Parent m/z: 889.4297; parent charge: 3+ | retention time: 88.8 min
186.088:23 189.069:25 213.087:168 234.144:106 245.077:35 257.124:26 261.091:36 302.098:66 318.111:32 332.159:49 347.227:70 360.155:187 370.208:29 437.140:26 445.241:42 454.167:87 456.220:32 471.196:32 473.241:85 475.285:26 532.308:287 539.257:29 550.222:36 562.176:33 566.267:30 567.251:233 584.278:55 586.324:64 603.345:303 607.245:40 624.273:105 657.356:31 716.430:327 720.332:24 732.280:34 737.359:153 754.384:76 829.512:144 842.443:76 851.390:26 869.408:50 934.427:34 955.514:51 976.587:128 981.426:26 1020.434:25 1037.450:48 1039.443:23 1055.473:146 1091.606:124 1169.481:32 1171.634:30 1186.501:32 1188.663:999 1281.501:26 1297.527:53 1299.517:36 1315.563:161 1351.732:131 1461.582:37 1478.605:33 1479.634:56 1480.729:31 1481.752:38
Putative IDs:
1) QGGNNIGIDEGMEYPDFLLAGQISK | firm
PTMs: none
Molecular formula: C116H180N30O40S
Theoretical neutral mass: 2665.2694 Da
Mass error: -0.8 ppm
Bonds covered: 18 of 24
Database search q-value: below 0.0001
Measured neutral mass: 2665.267 Da
Peak identities:
- b2, 186.088
- GM internal, 189.069
- PD internal, 213.087
- y2, 234.144
- DE internal, 245.077
- AGQ internal, 257.124
- ME internal, 261.091
- DEG internal, 302.098
- EGM internal, 318.111
- y3, 347.227
- PDF internal, 360.155
- LAGQ internal, 370.208
- b5-NH3, 454.167
- b5, 471.196
- PDFL internal, 473.241
- y4, 475.285
- y5, 532.308
- b6-H2O, 566.267
- b6-NH3, 567.251
- b6, 584.278
- y6-NH3, 586.324
- y6, 603.345
- b7-NH3, 624.273
- PDFLLA internal, 657.356
- y7, 716.430
- b8-NH3, 737.359
- b8, 754.384
- y8, 829.512
- b9-H2O, 851.390
- b9, 869.408
- y9, 976.587
- b10-NH3, 981.426
- b11-H2O, 1037.450
- b11, 1055.473
- y10, 1091.606
- b12-NH3, 1169.481
- y11-NH3, 1171.634
- b12, 1186.501
- y11, 1188.663
- b13, 1315.563
- y12, 1351.732
- b14-NH3, 1461.582
- b14, 1478.605

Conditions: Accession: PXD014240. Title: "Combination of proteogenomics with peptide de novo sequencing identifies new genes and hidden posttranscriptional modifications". Material from Sordaria macrospora was analysed. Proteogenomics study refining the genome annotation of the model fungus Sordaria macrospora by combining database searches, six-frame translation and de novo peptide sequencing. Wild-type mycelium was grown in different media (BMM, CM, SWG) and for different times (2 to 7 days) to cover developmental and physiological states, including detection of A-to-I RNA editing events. Sample conditions: strain: R19027 (wild type); genotype: wild type; genome: PRJNA391581; material: mycelium; time: 7 days; medium: BMM liquid medium; method: trypsin digestion, pH 8. Digestion: trypsin.